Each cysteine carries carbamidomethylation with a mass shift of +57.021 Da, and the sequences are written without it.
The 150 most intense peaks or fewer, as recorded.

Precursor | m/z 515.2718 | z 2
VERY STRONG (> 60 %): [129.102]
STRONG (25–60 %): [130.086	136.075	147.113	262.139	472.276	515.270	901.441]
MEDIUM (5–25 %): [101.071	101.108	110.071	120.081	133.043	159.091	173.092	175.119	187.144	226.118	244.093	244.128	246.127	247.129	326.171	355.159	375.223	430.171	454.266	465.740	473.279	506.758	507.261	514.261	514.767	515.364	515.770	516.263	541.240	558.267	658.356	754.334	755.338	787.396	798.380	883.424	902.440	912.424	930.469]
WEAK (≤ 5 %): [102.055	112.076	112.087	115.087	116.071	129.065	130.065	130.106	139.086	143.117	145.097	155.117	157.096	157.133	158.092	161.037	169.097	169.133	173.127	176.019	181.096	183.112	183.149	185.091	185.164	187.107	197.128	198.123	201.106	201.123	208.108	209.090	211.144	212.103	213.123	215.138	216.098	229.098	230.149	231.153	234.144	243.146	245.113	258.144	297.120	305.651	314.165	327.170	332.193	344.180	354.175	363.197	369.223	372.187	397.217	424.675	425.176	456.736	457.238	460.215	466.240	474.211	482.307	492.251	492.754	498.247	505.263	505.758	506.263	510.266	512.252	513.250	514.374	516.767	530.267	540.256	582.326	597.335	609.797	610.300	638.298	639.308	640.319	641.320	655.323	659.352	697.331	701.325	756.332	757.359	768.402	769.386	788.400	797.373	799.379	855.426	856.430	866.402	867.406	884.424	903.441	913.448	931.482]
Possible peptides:
1) KNEWPLDK (0.99)
Share of listed intensity explained: 55%; Observed mass: 1028.529 Da; Order not fixed by the main ion series: none
Marked peaks:
147.113: y1
262.139: y2
375.223: y3
472.276: y4
658.356: y5
787.396: y6
901.441: y7
243.146: b2
372.187: b3
558.267: b4
655.323: b5
768.402: b6
883.424: b7
129.102: y1-H2O
130.086: y1-NH3
244.128: y2-H2O
245.113: y2-NH3
454.266: y4-H2O
769.386: y6-H2O
226.118: b2-NH3
354.175: b3-H2O
355.159: b3-NH3
540.256: b4-H2O
541.240: b4-NH3
638.298: b5-NH3
866.402: b7-NH3
101.108: a1
530.267: a4
506.758: p-NH3++
515.270: p++
326.171: internal PLD
430.171: internal NEW
512.252: internal WPLD
102.055: immonium E
159.091: immonium W
130.106: y1-H2O isotope
473.279: y4 isotope
507.261: p-NH3++ isotope
515.770: p++ isotope
788.400: y6 isotope
867.406: b7-NH3 isotope
884.424: b7 isotope
902.440: y7 isotope
903.441: y7 2nd isotope

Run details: The sample was taken from Homo sapiens. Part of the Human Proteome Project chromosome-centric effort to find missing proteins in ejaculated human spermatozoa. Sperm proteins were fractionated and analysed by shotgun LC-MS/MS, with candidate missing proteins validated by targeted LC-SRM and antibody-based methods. Conditions of this sample: material: ejaculated spermatozoa. Digestion protease: trypsin. Fragmentation type: HCD.